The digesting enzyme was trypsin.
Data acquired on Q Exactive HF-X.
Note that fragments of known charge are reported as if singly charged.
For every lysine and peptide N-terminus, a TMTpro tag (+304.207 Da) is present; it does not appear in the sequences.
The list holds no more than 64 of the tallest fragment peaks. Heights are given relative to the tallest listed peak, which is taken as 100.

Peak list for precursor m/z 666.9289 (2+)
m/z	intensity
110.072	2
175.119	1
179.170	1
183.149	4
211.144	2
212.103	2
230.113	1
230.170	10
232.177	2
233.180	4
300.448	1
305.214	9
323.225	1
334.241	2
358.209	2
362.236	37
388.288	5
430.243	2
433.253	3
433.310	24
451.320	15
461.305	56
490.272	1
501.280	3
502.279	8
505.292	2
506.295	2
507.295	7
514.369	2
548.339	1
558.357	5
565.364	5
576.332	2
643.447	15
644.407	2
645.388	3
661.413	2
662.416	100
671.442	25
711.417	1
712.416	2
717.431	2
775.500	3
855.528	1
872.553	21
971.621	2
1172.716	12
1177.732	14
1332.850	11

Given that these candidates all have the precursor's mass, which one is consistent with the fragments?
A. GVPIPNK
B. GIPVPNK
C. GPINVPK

GVPIPNK, candidate A. Matched fragment ions of the b and y series: 10 for A, 6 for B and 3 for C.

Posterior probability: 99%
Fragment matches: 451.320 is y(1) | 565.364 is y(2) | 662.416 is y(3) | 775.500 is y(4) | 872.553 is y(5) | 971.621 is y(6) | 362.236 is b(1) | 461.305 is b(2) | 558.357 is b(3) | 671.442 is b(4) | 548.339 is y(2)-NH3 | 644.407 is y(3)-H2O | 645.388 is y(3)-NH3 | 855.528 is y(5)-NH3 | 334.241 is a(1) | 433.310 is a(2) | 643.447 is a(4) | 1332.850 is precursor | 183.149 is internal PI-CO | 211.144 is internal PI | 212.103 is internal PN | 305.214 is tag ion